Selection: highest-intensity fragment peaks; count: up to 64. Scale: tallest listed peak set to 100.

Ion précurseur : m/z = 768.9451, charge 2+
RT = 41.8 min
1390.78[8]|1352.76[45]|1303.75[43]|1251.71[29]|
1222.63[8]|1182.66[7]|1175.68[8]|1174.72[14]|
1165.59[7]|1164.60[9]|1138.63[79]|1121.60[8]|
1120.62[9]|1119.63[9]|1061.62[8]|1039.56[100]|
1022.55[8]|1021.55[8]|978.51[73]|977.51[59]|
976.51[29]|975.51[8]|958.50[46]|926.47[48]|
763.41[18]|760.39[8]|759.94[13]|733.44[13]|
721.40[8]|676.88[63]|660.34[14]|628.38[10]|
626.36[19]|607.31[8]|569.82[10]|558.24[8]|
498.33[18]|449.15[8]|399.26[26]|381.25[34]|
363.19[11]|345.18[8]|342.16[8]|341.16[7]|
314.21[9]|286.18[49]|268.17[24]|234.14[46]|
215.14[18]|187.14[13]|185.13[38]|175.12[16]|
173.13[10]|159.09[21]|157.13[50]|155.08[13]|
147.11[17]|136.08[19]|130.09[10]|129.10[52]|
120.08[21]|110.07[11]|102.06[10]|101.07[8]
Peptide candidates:
1. AITLVIYRMLESK	0.99
Calculated monoisotopic mass: 1535.8745 Da | Intensity explained: 68% | Bond coverage: 11 of 12 | Protein: Phosphoribosylaminoimidazole-succinocarboxamide synthase (purC, B2UP00) | Position in protein: 49-61 | Organism: Akkermansia muciniphila | Stretches of unproven order: A1-I2
Explained peaks: 102.06 imm(E), 129.10 y1-H2O, 130.09 y1-NH3, 136.08 imm(Y), 147.11 y1, 157.13 a2, 185.13 b2, 187.14 int(IT-CO), 215.14 int(IT), 234.14 y2, 268.17 b3-H2O, 286.18 b3, 314.21 int(TLV), 345.18 y3-H2O, 363.19 y3, 381.25 b4-H2O, 399.26 b4, 498.33 b5, 569.82 y9²⁺, 607.31 y5, 626.36 y10²⁺, 676.88 y11²⁺, 759.94 prec-H2O²⁺, 763.41 y6, 926.47 y7, 1021.55 y8-H2O, 1022.55 y8-H2O M+1, 1039.56 y8, 1061.62 b9, 1120.62 y9-H2O, 1121.60 y9-NH3, 1138.63 y9, 1251.71 y10, 1303.75 b11, 1352.76 y11, 1390.78 b12

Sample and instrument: Origin (species): Akkermansia muciniphila ATCC BAA-835. The sample: strain: MucT (ATCC BAA-835); material: cells; medium: basal medium; treatment: vehicle control; time: 12 h. The digestion used trypsin. Peptides were fragmented with HCD and the spectra were recorded on Orbitrap Exploris 480.